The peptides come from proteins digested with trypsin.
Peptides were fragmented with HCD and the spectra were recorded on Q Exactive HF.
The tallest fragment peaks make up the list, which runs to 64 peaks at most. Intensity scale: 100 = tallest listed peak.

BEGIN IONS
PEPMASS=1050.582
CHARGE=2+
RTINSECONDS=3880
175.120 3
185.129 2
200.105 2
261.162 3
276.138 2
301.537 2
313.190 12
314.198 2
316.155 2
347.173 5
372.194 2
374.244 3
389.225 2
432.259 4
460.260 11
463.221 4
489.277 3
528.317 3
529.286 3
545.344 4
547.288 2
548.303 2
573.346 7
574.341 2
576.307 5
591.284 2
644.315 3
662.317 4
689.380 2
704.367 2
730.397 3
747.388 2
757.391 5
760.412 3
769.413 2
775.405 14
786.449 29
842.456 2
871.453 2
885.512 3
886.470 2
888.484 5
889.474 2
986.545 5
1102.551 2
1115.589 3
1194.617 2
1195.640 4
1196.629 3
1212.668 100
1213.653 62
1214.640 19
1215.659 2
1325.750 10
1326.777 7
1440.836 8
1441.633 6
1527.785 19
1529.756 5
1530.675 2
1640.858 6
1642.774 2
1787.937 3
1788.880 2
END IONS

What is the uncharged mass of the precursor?
The neutral mass is 2099.149 Da, from (m/z − 1.00728) × 2.

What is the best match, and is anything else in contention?
#1 IAQFLSDIPETVPLSTVNR, high

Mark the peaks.
175.120 [y_1] | 185.129 [b_2] | 200.105 [AQ internal] | 261.162 [FL internal] | 313.190 [b_3] | 347.173 [AQF internal] | 432.259 [a_4] | 460.260 [b_4] | 463.221 [FLSD internal] | 489.277 [y_4] | 545.344 [a_5] | 573.346 [b_5] | 576.307 [y_5] | 757.391 [b_7-H2O] | 769.413 [y_7-NH3] | 775.405 [b_7] | 786.449 [y_7] | 871.453 [b_8-NH3] | 885.512 [y_8] | 888.484 [b_8] | 986.545 [y_9] | 1115.589 [y_10] | 1195.640 [y_11-NH3] | 1212.668 [y_11] | 1325.750 [y_12] | 1527.785 [y_14] | 1640.858 [y_15] | 1787.937 [y_16]

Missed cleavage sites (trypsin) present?
No missed sites.

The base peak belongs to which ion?
m/z 1212.668 is due to y_11, that is, the last 11 residues (PETVPLSTVNR), charge 1+.

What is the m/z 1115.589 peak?
Ion: y_10. m/z: 1115.589. Corresponds to the last 10 residues (ETVPLSTVNR), charge 1+.

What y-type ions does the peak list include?
y1, y4, y5, y7, y8, y9, y10, y11, y12, y14, y15 and y16.